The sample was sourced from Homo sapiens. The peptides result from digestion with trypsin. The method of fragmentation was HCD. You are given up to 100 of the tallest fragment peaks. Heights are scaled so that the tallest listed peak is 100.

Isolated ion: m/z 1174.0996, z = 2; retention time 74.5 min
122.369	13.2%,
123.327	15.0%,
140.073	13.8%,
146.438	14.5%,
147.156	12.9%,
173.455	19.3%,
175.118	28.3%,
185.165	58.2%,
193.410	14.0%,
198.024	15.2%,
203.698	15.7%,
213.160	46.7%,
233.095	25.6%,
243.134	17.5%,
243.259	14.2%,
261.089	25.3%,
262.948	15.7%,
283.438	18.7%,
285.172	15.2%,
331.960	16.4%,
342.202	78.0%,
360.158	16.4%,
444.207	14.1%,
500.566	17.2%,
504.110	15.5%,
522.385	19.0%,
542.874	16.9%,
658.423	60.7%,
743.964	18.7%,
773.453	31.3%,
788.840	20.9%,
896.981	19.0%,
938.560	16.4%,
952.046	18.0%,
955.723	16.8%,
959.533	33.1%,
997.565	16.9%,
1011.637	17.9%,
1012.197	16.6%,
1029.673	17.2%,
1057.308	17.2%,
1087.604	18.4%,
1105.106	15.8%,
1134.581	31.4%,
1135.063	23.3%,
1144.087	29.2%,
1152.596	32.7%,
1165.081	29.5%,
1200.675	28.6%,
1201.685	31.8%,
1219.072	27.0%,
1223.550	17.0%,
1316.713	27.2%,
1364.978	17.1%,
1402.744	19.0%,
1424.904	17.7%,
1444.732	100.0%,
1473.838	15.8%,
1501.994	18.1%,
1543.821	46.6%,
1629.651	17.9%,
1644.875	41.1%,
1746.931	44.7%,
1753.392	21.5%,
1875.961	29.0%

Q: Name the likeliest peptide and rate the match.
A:
1. VLEMETTVEDLQWDIEKLR (near certain, 99%)

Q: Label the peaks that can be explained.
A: 175.118 (y1); 658.423 (y5); 773.453 (y6); 959.533 (y7); 1087.604 (y8); 1200.675 (y9); 1444.732 (y11); 1543.821 (y12); 1644.875 (y13); 213.160 (b2); 342.202 (b3); 185.165 (a2); 1165.081 (precursor-H2O^2); 1201.685 (y9 iso1)

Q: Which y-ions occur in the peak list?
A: y1, y5, y6, y7, y8, y9, y11, y12 and y13.

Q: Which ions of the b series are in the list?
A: b2 and b3.

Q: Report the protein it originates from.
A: E3 ubiquitin-protein ligase BRE1B (RNF40, O75150), residues 272 to 290.

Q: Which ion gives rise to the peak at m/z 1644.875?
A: m/z 1644.875 is labelled y13, which refers to the last 13 residues (TVEDLQWDIEKLR), charge 1+.